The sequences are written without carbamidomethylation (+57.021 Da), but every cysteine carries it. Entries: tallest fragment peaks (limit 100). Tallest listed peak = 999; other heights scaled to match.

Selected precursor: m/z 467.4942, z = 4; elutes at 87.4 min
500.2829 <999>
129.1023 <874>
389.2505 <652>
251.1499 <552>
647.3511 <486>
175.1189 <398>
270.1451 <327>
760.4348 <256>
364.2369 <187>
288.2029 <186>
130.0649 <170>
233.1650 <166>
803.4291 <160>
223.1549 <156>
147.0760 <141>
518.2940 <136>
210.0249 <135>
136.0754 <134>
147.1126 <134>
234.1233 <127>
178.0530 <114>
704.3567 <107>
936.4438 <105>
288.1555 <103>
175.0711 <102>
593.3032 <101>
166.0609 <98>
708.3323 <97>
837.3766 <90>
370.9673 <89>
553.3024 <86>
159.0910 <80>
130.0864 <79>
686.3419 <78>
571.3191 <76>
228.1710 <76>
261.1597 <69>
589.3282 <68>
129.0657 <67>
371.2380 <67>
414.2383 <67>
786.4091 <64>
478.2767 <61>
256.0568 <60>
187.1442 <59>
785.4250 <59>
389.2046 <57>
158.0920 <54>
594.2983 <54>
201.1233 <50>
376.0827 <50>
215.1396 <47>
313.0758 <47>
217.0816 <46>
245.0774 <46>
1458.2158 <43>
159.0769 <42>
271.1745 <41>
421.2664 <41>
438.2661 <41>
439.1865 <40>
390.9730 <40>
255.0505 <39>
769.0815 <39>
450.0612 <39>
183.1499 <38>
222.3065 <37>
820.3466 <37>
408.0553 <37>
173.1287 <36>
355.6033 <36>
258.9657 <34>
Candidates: {"LHLNDDEVKVDAETLR": "very high"}
Modifications: none
Molecular formula: C79H131N23O29
Monoisotopic mass: 1865.9483 Da
Precursor error: -0.3 ppm
Intensity explained: 49%
Backbone bonds with an ion: 14 of 15
Protein: Uncharacterized protein (LtaPh_2719700, A0A640KKQ5)
Residues: 631-646
Taxon: Leishmania tarentolae
Residues whose order the peaks leave open: L1-H2
Marked peaks: 175.1189 (y1 +R); 288.2029 (y2 +L); 389.2505 (y3 +T); 518.2940 (y4 +E); 589.3282 (y5 +A); 704.3567 (y6 +D); 803.4291 (y7 +V); 251.1499 (b2 +LH); 364.2369 (b3 +L); 478.2767 (b4 +N); 593.3032 (b5 +D); 708.3323 (b6 +D); 837.3766 (b7 +E); 936.4438 (b8 +V); 158.0920 (y1-17); 271.1745 (y2-17); 371.2380 (y3-18); 500.2829 (y4-18); 571.3191 (y5-18); 686.3419 (y6-18); 820.3466 (b7-17); 223.1549 (a2); 187.1442 (int TL-28); 215.1396 (int TL); 217.0816 (int DE-28); 228.1710 (int VK); 245.0774 (int DE)

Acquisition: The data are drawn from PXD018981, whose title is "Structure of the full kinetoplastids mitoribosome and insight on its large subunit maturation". Species listed for the study: Leishmania tarentolae and Trypanosoma cruzi cruzi. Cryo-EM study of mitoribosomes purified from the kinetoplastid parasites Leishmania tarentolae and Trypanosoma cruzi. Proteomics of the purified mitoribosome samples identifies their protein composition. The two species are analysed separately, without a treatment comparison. The peptides result from digestion with trypsin. The mass spectrometer used was Q Exactive, with HCD as the fragmentation method.